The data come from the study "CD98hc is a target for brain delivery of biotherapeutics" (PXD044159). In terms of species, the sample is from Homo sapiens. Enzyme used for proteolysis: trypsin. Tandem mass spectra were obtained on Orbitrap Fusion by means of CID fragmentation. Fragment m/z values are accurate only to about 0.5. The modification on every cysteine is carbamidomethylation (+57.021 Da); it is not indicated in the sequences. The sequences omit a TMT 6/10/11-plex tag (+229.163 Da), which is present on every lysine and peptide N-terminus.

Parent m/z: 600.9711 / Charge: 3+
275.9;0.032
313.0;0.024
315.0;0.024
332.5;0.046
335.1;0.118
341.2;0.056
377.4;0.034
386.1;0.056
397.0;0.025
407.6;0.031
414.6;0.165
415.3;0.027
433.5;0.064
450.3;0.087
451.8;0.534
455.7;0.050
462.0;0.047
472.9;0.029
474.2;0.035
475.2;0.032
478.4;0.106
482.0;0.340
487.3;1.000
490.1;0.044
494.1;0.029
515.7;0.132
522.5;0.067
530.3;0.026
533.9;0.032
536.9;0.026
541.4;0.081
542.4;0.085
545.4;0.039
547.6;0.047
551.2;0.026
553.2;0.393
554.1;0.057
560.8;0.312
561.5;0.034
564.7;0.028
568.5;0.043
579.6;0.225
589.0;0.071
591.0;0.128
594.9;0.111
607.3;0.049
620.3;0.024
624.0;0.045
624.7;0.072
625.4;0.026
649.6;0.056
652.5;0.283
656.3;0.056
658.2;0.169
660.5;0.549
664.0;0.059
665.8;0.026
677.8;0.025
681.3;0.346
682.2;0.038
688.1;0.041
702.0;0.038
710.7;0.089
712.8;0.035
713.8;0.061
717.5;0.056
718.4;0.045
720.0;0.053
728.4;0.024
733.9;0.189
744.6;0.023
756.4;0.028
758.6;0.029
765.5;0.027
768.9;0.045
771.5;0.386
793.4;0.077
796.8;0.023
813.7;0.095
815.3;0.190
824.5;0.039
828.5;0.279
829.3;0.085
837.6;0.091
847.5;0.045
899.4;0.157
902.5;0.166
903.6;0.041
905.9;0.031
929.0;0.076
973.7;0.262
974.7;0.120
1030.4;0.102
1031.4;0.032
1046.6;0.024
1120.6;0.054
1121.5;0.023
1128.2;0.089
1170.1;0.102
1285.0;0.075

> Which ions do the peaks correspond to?
- y2+ +CR, 335.1
- y3+ +M[Oxidation], 482.0
- y4+ +A, 553.2
- y5+ +Q, 681.3
- y6+ +F, 828.5
- y6++, 414.6
- y7+ +A, 899.4
- y7++, 450.3
- y8+ +M, 1030.4
- y8++, 515.7
- b4+, 658.2
- b5+ +I, 771.5
- b6+ +M, 902.5
- b6++, 451.8
- b7+ +A, 973.7
- b7++, 487.3
- b8+ +F, 1120.6
- b8++, 560.8
- b10++ +QA, 660.5
- b11++ +M[Oxidation], 733.9
- b12++ +C, 813.7
- b3-H2O+, 541.4
- b7-H2O++, 478.4
- parent-H2O+++, 594.9
- y4+ isotope, 554.1
- y5+ isotope, 682.2
- y6+ isotope, 829.3
- b6+ isotope, 903.6
- b7+ isotope, 974.7
- y8+ isotope, 1031.4
- b8+ isotope, 1121.5

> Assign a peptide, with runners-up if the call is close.
#1 ITDVIMAFQAM[Oxidation]CR	99%

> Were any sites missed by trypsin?
None present.